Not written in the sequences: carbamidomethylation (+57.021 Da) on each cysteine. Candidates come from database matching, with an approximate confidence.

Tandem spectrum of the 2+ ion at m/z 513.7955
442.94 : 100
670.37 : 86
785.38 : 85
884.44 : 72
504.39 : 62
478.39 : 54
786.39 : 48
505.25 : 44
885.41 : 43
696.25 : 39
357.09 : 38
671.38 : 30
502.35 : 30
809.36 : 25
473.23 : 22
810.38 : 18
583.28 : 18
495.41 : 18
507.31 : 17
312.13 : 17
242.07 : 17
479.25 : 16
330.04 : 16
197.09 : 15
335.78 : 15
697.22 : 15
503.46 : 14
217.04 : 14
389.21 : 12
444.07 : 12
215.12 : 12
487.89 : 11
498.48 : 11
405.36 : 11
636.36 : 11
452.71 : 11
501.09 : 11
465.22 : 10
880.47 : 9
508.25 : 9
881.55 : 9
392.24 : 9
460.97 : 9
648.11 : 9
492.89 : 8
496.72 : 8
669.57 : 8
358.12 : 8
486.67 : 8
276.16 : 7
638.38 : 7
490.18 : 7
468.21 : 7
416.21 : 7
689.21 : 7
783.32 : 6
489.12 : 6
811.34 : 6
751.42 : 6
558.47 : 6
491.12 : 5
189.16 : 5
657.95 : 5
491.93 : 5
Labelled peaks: y2 = 276.16, y3 = 389.21, y4 = 502.35, y6 = 670.37, y6++ = 335.78, y7 = 785.38, y8 = 884.44, y8++ = 442.94, y9++ = 478.39, b3 = 242.07, b4 = 357.09, b7 = 638.38, b8 = 751.42, b9 = 880.47, precursor-H2O++ = 504.39, b4 isotope = 358.12, y6 isotope = 671.38, y7 isotope = 786.39, y8 isotope = 885.41
Peptide call: AAVDPALLEK
Conf.: 99%
Could also be: none found
Modifications: none
Molecular formula: C46H79N11O15
Calculated monoisotopic mass: 1025.5757 Da
Error: +0.7 ppm
Intensity explained: 57%
Cleavages seen: 8 of 9
Observed mass: 1025.576 Da

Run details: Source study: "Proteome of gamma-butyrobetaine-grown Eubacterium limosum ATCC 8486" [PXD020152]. The biological source of the sample is Eubacterium limosum. Recorded for this sample: strain: ATCC 8486; genome: CP019962.1; material: cells; treatment: gamma-butyrobetaine as growth substrate; dose: 50 mM; medium: defined anaerobic low salt medium. Proteins were cut into peptides with trypsin. Instrument used: Orbitrap Fusion. Expect fragment mass errors of up to 0.5 m/z.